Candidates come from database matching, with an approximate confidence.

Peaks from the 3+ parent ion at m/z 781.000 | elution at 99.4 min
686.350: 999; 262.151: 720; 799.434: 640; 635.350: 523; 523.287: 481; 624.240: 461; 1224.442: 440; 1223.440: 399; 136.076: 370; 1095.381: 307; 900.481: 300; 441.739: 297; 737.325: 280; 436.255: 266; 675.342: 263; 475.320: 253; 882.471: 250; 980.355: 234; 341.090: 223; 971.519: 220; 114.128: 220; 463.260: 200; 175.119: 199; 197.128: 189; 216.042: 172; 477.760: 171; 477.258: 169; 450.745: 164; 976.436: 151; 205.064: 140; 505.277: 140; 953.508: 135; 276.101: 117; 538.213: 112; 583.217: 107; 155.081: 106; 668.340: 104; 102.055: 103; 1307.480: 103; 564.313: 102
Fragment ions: y1 (175.119) | y2 (262.151) | y5 (624.240) | y6 (737.325) | y7 (980.355) | y8 (1095.381) | y10 (1223.440) | b1 (436.255) | b2 (523.287) | b3 (686.350) | b4 (799.434) | b5 (900.481) | b6 (971.519) | b2-H2O (505.277) | b3-H2O (668.340) | b5-H2O (882.471) | b6-H2O (953.508) | int(M(ox)G) (205.064) | int(AM(ox)G) (276.101) | Y immonium (136.076) | Y(ph) immonium (216.042) | y10 M+1 (1224.442)
Suggested sequence: (tmtpro)-MSYLTAM(ox)GADY(ph)LSC(cam)DSR - 99%
Mods: a TMTpro tag on the N-terminus, oxidation on M7, phosphorylation on Y11 and carbamidomethylation on C14; Share of listed intensity explained: 68%; Backbone bonds with an ion: 13 of 16; Source protein: Tight junction protein 2 (TJP2, Q9UDY2); Species: Homo sapiens; Observed mass: 2339.978 Da; Stretches of unproven order: G8-A9, S13-D15

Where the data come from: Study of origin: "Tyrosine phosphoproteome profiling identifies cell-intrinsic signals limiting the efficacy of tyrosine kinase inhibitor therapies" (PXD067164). Derived from Homo sapiens. Sample conditions: material: cultured cancer cells; medium: RPMI-1640 with 10% FBS; extract: phosphotyrosine peptide immunoprecipitation then Fe-NTA enrichment. Enzyme: trypsin. How were the spectra acquired? On Orbitrap Exploris 480, using HCD.